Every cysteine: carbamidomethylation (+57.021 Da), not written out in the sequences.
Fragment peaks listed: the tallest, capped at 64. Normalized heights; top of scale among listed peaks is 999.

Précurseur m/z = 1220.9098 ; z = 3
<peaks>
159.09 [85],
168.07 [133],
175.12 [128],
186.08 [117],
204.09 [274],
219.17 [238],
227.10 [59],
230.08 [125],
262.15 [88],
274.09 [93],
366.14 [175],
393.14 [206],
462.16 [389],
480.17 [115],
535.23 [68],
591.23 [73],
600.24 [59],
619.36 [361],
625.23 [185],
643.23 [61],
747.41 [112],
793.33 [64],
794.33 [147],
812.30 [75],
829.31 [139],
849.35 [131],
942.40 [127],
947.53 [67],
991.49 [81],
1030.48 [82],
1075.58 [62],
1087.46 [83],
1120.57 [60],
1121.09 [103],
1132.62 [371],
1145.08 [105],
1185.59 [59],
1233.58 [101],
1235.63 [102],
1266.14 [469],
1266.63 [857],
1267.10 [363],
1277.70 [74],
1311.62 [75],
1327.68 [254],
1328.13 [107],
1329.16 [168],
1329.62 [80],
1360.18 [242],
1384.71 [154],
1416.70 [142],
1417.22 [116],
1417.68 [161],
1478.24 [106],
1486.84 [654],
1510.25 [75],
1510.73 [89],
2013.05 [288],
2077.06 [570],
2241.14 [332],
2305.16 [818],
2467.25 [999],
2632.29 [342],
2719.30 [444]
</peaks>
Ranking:
- NDYSYWLSTPEPMPM[Oxidation]SM[Oxidation]QPLKGQSIQPFISR - 0.80
- NDYSYWLSTPEPMPMSM[Oxidation]QP[Oxidation]LKGQSIQPFISR - 0.10
These differ only in where the modification sits.
Measured neutral mass: 3659.708 Da
Peak assignments for the first candidate: immonium W = 159.09, y1 = 175.12, internal PE = 227.10, b2 = 230.08, y2 = 262.15, b3 = 393.14, b4-H2O = 462.16, b4 = 480.17, internal YSYW = 600.24, y5 = 619.36, b5-H2O = 625.23, b5 = 643.23, y6 = 747.41, b6-NH3 = 812.30, b6 = 829.31, b7 = 942.40, y8 = 947.53, y9 = 1075.58, y10 = 1132.62, y22(2+) = 1266.14, y24(2+) = 1360.18, y25-CH4SO(2+) = 1384.71, y25(2+) = 1416.70, y18-CH4SO = 2013.05, y18 = 2077.06, y20 = 2305.16, y22-CH4SO = 2467.25, y23 = 2632.29, y24 = 2719.30

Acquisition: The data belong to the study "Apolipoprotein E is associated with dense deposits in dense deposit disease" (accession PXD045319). Source organism: Homo sapiens. The digestion used trypsin.